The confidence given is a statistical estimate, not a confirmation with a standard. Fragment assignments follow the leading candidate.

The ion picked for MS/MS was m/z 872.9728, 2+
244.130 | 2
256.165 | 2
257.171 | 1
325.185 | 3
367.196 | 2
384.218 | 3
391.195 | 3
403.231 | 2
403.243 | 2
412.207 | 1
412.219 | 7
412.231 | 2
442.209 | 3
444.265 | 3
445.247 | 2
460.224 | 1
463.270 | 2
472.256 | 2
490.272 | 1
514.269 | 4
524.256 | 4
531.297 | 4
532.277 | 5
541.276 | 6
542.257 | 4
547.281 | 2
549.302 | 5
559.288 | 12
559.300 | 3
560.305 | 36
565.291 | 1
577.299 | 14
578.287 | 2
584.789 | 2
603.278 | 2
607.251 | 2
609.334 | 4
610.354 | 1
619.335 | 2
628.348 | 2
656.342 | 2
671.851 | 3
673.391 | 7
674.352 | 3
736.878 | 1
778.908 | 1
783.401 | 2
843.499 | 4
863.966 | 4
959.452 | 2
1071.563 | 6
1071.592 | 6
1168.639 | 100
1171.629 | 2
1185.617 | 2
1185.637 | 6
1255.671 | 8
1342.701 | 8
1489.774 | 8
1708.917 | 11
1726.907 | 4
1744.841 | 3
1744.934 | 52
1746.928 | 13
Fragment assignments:
- b3, 256.165
- b4, 403.231
- y4-H2O, 445.247
- b5-H2O, 472.256
- b5, 490.272
- a6, 549.302
- b6-H2O, 559.288
- y5, 560.305
- b6, 577.299
- y12-H2O²⁺, 619.335
- y12²⁺, 628.348
- b7-H2O, 656.342
- y13²⁺, 671.851
- y6, 673.391
- b7, 674.352
- y14-NH3²⁺, 736.878
- y8, 843.499
- p-H2O²⁺, 863.966
- b10, 959.452
- y10, 1071.592
- y11, 1168.639
- b12, 1185.637
- y12, 1255.671
- y13, 1342.701
- y14, 1489.774
- p, 1744.934
First choice: VGVFSSPPMGLLPQTSK (firm, 99%)
Mods: none
Calculated monoisotopic mass: 1743.9229 Da
Mass error: +4.6 ppm
Matched intensity: 70%
Bonds covered: 9 of 16
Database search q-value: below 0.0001
Source protein: DUF3324 domain-containing protein (D1632_18080, A0A3M7L871)
Location: 211-227
Neutral mass: 1743.931 Da
Order taken from the database: V1-V3, P8-M9, P13-K17

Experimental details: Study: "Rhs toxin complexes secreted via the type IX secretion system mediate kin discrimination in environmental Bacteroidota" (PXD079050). Sample organism: Chryseobacterium nematophagum. Sample details: material: culture supernatant (secreted proteins); genotype: wild type; time: overnight culture; extract: TCA precipitation. Digestion was done with trypsin. Acquired on timsTOF HT.